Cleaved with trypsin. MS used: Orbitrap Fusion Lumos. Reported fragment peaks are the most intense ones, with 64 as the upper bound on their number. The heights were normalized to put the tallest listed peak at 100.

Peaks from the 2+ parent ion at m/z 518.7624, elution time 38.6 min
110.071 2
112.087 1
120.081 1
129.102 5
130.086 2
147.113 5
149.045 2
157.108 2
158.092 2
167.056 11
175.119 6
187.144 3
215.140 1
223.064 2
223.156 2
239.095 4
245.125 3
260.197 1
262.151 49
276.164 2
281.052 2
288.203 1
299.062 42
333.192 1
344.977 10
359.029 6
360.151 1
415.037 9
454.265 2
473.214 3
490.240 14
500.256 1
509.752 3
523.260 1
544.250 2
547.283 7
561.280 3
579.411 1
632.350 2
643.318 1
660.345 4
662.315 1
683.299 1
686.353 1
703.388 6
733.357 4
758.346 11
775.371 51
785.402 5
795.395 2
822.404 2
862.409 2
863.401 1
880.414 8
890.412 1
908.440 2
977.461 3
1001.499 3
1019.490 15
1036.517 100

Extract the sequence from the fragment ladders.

Precursor m/z 518.7624 at 2+ works out to 1035.510 Da neutral mass.

y series, read from the C-terminus, beginning at water plus a proton (19.018):
y1 175.119: +156.101 = R
y2 262.151: +87.032 = S
y? 547.283: +285.132 = a gap that may be E + R, or V + W (this step gives no order)
y? 662.315: +115.032 = D
y? 733.357: +71.042 = A
y? 880.414: +147.057 = F
How far from the last y ion to MH+? 156.10 = R

b fragments, read from the N-terminus, starting with one proton (1.007):
b? 490.240: +489.233 = an unassigned stretch
b? 561.280: +71.040 = A
b? 660.345: +99.065 = V
b? 775.371: +115.026 = D
b? 862.409: +87.038 = S
Remaining mass between the last b ion and MH+ - H2O: 156.10 = R

The match is RFADAVDSR (calculated mass 1035.510 Da).

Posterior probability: 0.99
Assignments: 1036.517 -> precursor; 775.371 -> b7; 262.151 -> y2; 490.240 -> b4; 758.346 -> b7-NH3; 880.414 -> y8; 547.283 -> y5; 175.119 -> y1; 660.345 -> b6; 733.357 -> y7; 473.214 -> b4-NH3; 561.280 -> b5; 509.752 -> precursor-H2O^2+; 245.125 -> y2-NH3; 158.092 -> y1-NH3; 862.409 -> b8; 632.350 -> a6; 157.108 -> y1-H2O; 544.250 -> b5-NH3; 112.087 -> immonium R-NH3; 643.318 -> b6-NH3; 662.315 -> y6; 863.401 -> y8-NH3; 120.081 -> immonium F; 360.151 -> y3-NH3